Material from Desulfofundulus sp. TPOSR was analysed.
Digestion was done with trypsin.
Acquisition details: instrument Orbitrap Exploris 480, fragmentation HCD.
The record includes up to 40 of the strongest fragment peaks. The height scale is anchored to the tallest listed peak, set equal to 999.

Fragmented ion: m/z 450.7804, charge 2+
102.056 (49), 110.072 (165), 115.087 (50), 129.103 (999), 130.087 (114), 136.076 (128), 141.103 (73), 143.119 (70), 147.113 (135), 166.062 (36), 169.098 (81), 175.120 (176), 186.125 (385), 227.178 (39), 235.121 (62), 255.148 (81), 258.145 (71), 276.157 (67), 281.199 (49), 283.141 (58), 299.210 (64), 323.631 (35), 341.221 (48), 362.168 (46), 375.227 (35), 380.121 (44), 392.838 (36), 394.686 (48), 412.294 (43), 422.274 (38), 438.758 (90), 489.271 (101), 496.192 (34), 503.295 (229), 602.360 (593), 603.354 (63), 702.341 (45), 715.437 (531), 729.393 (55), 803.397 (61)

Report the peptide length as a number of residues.
A total of 8 residues.

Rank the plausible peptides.
1. GKILNVEK	99%

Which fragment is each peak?
E immonium (102.056); y1-H2O (129.103); y1-NH3 (130.087); y1 (147.113); b2-NH3 (169.098); b2 (186.125); IL internal (227.178); y2-H2O (258.145); y2 (276.157); b3-H2O (281.199); b3 (299.210); ILN internal (341.221); y3 (375.227); b4 (412.294); y7^2+ (422.274); y4 (489.271); y5 (602.360); y6 (715.437)

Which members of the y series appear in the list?
y1, y2, y3, y4, y5, y6 and y7.

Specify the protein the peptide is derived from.
DNA gyrase subunit B (gyrB, A0A6N7IUT7, Desulfofundulus thermobenzoicus), residues 451 to 458 (shared; other genes: 1).

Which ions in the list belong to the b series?
b2, b3 and b4.